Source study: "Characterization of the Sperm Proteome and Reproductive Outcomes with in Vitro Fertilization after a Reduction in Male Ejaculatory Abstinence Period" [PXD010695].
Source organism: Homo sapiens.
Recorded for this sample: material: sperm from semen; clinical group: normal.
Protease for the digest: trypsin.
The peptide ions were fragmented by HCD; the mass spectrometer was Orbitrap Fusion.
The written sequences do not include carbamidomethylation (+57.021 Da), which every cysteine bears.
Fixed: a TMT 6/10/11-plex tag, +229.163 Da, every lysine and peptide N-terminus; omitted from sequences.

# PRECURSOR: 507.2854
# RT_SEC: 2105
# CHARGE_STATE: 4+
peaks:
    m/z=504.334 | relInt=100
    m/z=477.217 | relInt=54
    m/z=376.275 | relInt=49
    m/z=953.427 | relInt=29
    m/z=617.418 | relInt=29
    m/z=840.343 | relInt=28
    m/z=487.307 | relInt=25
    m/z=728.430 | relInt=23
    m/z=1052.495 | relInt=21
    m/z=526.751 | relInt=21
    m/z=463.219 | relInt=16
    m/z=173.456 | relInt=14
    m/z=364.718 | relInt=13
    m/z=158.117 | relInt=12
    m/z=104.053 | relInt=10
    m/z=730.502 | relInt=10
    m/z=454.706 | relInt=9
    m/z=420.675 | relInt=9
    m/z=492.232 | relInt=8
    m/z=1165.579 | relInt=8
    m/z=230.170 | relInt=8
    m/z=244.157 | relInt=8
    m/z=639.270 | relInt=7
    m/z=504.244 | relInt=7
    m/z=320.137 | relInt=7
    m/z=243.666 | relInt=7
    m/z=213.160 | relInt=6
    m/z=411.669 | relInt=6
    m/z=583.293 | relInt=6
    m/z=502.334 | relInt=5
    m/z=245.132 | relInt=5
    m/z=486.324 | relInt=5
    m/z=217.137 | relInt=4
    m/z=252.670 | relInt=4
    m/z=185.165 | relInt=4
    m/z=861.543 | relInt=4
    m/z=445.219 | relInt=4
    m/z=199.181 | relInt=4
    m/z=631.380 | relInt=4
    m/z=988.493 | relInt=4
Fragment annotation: 376.275 y1 | 504.334 y2 | 252.670 y2^2 | 617.418 y3 | 730.502 y4 | 861.543 y5 | 492.232 b2 | 639.270 b3 | 840.343 b5 | 953.427 b6 | 1052.495 b7 | 1165.579 b8 | 486.324 y2-H2O | 487.307 y2-NH3 | 244.157 y2-NH3^2 | 988.493 b7-CH4SO | 185.165 int(IV-CO) | 213.160 int(IV) | 217.137 int(LM-CO) | 245.132 int(LM) | 104.053 M immonium | 230.170 tag ion
Candidates:
* M[Oxidation]DM[Oxidation]SNIVLMLIQK	99%
PTMs: oxidation on M1 and oxidation on M3
Calculated mass: 2025.1078 Da
Mass error: +2.3 ppm
Share of listed intensity explained: 63%
Bonds covered: 10 of 12
Species: Homo sapiens